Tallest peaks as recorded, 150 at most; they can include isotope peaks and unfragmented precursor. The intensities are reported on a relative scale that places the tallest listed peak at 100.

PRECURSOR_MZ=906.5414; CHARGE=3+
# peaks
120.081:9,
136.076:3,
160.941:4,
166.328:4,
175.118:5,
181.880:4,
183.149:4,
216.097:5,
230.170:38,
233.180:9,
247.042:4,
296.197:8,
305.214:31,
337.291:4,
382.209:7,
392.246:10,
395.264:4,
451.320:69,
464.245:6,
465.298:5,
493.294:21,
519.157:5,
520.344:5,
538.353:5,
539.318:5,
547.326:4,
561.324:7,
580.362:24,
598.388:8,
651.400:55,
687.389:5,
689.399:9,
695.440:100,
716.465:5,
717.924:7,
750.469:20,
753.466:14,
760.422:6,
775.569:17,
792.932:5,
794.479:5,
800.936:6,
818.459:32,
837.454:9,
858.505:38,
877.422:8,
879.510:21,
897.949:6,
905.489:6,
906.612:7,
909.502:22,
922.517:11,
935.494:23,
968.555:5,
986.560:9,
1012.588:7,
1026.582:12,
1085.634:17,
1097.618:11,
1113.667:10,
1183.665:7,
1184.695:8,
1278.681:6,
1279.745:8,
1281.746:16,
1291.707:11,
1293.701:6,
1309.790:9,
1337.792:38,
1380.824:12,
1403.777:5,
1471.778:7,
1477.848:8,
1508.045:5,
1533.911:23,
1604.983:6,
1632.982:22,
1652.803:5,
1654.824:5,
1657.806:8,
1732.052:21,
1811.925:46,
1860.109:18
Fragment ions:
* 120.081 = immonium F
* 136.076 = immonium Y
* 296.197 = PVV internal
* 305.214 = tag ion
* 392.246 = b_1
* 395.264 = PVVV internal
* 451.320 = y_1
* 465.298 = a_2
* 493.294 = b_2
* 520.344 = SK[TMTpro] internal
* 598.388 = y_2
* 695.440 = y_3
* 716.465 = SK[TMTpro]PV internal
* 717.924 = b_8²⁺
* 818.459 = b_5
* 858.505 = y_4
* 986.560 = y_5
* 1085.634 = y_6
* 1184.695 = y_7
* 1309.790 = a_7
* 1337.792 = b_7
* 1380.824 = y_9
* 1533.911 = b_9
* 1604.983 = a_10
* 1632.982 = b_10
* 1732.052 = b_11
* 1860.109 = b_12
Best match: [TMTpro]-STPLDSK[TMTpro]PVVVQYPFK[TMTpro]
Certainty: 0.99
Could also be: -
Modifications: a TMTpro tag on the N-terminus, a TMTpro tag on K7 and a TMTpro tag on K16
Formula: C109[13C]21H208N22[15N]6O33
Theoretical neutral mass: 2716.5985 Da
Error: +1.4 ppm
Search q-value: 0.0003
Protein match: Titin (Ttn, A2ASS6)
Taxon: Mus musculus
Measured neutral mass: 2716.602 Da

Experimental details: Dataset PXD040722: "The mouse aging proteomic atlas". The sample was prepared from Mus musculus. Sample conditions: strain: C57BL/6J; genotype: wild type; mixed in run: ages 6, 15, 24 and 30 months. Cleaved with trypsin. Measurements were performed with Orbitrap Fusion Lumos as the instrument.